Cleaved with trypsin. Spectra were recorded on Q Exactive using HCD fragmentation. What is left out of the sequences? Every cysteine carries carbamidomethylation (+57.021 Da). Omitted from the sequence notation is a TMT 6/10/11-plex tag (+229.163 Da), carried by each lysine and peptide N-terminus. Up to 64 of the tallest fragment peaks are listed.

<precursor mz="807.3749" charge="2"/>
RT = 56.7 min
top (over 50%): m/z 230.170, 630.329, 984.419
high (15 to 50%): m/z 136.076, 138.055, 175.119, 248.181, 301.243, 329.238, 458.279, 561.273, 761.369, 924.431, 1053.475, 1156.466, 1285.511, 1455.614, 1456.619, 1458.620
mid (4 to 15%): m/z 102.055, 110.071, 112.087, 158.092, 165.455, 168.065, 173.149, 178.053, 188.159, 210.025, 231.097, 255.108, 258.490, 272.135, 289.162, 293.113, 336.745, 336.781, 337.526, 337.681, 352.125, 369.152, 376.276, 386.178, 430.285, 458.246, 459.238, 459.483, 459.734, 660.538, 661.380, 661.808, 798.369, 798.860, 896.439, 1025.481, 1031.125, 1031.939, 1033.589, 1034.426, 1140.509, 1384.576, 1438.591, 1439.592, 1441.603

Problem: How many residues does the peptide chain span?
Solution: Residues: 12.

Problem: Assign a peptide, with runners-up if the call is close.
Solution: VEGDMYESANNR [0.99]

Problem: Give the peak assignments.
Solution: cleaved tag at 230.170, b4 at 630.329, y8 at 984.419, y1 at 175.119, b5 at 761.369, y5 at 561.273, b1 at 329.238, a1 at 301.243, Imm-Y at 136.076, y11 at 1285.511, y10 at 1156.466, b6 at 924.431, b7 at 1053.475, b2 at 458.279, y1-NH3 at 158.092, y2-NH3 at 272.135, Imm-R-NH3 at 112.087, b8 at 1140.509, y3-NH3 at 386.178, a2 at 430.285, a6 at 896.439, y2 at 289.162, Imm-E at 102.055, parent-NH3++ at 798.860, a7 at 1025.481, parent-H2O++ at 798.369, YE internal at 293.113

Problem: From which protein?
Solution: Histone acetyltransferase p300 (Ep300, B2RWS6), residues 616 to 627.

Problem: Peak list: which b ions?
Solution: b1, b2, b4, b5, b6, b7 and b8.

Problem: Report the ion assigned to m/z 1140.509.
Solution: For m/z 1140.509, the assignment is b8: the first 8 residues (VEGDMYES), charge 1+.

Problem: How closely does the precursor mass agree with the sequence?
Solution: Calculation gives m/z 807.3750, hence an error of -0.1 ppm.